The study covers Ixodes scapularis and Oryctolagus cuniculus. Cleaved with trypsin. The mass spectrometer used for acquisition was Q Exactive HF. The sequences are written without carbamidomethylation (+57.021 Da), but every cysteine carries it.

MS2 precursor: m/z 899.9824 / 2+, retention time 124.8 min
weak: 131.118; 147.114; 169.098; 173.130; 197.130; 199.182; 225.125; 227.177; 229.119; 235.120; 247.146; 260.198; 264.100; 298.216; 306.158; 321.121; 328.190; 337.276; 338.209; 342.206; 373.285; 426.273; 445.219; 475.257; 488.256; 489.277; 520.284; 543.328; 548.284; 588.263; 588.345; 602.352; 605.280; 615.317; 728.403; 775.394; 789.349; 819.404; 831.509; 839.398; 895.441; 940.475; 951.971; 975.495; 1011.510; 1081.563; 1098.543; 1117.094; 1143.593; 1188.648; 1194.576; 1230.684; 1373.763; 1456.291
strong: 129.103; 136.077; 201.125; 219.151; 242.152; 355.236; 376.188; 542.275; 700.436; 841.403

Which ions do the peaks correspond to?
445.219: y4; 542.275: y5; 841.403: y8; 940.475: y9; 1011.510: y10; 1098.543: y11; 247.146: b2; 475.257: b4; 588.345: b5; 219.151: a2; 242.152: internal AVA; 306.158: internal PHA; 342.206: internal LDL; 376.188: internal FLD; 489.277: internal FLDL

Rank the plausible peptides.
VFLDLLSAVANNPHAAF (confidence 0.99)